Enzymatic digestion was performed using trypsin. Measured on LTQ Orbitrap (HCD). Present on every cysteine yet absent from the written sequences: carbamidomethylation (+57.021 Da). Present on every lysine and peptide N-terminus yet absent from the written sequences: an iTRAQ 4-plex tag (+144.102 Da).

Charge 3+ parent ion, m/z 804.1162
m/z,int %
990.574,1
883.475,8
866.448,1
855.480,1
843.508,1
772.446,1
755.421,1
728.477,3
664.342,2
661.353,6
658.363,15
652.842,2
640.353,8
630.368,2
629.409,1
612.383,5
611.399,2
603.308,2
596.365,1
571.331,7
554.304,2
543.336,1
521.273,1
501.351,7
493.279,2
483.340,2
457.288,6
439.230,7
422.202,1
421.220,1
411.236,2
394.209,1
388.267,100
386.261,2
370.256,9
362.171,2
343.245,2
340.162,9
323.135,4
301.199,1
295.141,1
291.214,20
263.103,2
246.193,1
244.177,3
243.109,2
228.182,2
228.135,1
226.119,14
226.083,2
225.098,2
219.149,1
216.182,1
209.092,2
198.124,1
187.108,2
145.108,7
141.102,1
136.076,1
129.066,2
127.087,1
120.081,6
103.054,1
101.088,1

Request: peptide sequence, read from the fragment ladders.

The uncharged mass of the precursor at m/z 804.1162 (3+) is 2409.327 Da.

y ladder from the C-terminus, baseline water + proton = 19.018:
y1 291.214: +272.196 = K(+144.10)
y2 388.267: +97.053 = P
y3 501.351: +113.084 = L/I
y4 629.409: +128.058 = Q
y5 728.477: +99.068 = V
y6 843.508: +115.031 = D
y7 990.574: +147.066 = F
Final y -> MH+: 1419.76 = a stretch that the mass alone does not identify

b ladder, read from the N-terminal end, beginning with a proton (1.007):
b1 244.177: +243.170 = V with the terminal +144.10
b2 343.245: +99.068 = V
b3 457.288: +114.043 = N
b4 571.331: +114.043 = N
b5 658.363: +87.032 = S
b6 755.421: +97.058 = P
b7 883.475: +128.054 = Q

The complement of y 990.574 lies 537.29 from b 883.475: a stretch that the mass alone does not identify

Sequence with mass gaps: VVNNSPQ[gap 537.29]FDVQLPK. I and L are not distinguished.

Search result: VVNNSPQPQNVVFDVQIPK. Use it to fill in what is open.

The gap of 537.29 is PQNVV, calculated 537.291.
The whole peptide comes to 2409.326 Da, against 2409.327 measured.

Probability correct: 99%
Peak labels:
291.214: y1
388.267: y2
501.351: y3
629.409: y4
728.477: y5
843.508: y6
990.574: y7
244.177: b1
343.245: b2
457.288: b3
571.331: b4
658.363: b5
755.421: b6
883.475: b7
370.256: y2-H2O
483.340: y3-H2O
611.399: y4-H2O
612.383: y4-NH3
554.304: b4-NH3
640.353: b5-H2O
866.448: b7-NH3
216.182: a1
543.336: a4
630.368: a5
855.480: a7
198.124: int. PQ-CO
226.119: int. PQ
228.135: int. VQ
243.109: int. QN
263.103: int. FD
340.162: int. PQN
362.171: int. VFD
439.230: int. PQNV
664.342: int. PQPQNV
120.081: imm. F
145.108: whole tag